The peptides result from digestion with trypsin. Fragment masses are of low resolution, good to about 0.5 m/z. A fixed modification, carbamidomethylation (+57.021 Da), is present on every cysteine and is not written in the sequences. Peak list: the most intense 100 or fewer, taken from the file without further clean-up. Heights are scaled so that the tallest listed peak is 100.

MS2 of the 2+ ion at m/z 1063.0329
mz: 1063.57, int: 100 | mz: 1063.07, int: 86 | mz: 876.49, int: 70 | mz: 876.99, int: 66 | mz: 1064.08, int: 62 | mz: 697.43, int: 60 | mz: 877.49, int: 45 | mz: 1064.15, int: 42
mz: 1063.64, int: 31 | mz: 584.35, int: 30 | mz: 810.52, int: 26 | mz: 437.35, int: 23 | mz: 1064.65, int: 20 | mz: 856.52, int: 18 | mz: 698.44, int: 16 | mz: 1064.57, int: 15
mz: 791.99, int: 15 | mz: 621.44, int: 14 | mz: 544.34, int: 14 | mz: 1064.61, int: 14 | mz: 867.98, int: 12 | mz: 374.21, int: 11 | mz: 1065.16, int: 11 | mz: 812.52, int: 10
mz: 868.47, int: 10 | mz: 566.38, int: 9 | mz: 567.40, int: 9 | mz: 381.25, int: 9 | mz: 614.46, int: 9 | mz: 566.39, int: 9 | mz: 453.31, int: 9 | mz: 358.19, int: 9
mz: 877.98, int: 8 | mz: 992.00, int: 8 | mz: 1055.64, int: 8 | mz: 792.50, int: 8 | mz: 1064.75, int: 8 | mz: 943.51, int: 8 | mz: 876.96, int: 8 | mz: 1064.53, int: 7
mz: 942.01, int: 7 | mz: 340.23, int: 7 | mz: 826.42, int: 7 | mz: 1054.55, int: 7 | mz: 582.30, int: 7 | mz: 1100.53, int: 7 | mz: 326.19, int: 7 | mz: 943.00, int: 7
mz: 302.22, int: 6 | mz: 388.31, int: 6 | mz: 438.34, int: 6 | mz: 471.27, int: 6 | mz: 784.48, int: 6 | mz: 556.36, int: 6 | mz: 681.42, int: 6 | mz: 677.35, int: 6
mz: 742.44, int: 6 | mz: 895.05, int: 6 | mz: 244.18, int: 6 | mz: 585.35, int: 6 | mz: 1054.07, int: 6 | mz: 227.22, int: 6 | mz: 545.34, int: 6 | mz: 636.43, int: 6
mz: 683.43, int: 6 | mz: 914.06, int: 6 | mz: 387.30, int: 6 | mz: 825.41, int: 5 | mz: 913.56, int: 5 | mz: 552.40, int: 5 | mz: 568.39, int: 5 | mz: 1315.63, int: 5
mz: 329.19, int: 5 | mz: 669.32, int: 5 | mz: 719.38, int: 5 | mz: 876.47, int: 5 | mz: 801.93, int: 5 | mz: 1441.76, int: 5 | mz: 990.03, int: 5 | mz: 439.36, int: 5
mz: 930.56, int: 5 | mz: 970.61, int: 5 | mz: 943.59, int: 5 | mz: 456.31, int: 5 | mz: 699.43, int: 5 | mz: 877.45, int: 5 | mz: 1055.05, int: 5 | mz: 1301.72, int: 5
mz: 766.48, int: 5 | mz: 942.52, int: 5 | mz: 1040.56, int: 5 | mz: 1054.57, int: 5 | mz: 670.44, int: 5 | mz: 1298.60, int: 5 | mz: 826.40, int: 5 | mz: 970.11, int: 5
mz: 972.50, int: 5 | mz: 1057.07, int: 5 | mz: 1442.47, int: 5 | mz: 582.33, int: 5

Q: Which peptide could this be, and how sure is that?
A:
#1 ELMPLIINTFQDQSNSFK - very high

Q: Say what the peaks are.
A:
381.25 → y3+
582.30 → y5+
825.41 → y7+
1100.53 → y9+
1315.63 → y11+
876.49 → y15++
942.01 → y16++
374.21 → b3+
471.27 → b4+
584.35 → b5+
697.43 → b6+
810.52 → b7+
1298.60 → y11-NH3+
453.31 → b4-H2O+
566.38 → b5-H2O+
792.50 → b7-H2O+
556.36 → a5+
669.32 → a6+
1054.07 → precursor-H2O++
585.35 → b5+ isotope
698.44 → b6+ isotope

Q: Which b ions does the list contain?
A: b3, b4, b5, b6 and b7.

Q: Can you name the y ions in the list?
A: y3, y5, y7, y9, y11, y15 and y16.

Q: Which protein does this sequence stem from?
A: Serine/threonine-protein kinase TOR2 (TOR2, P32600), residues 801 to 818.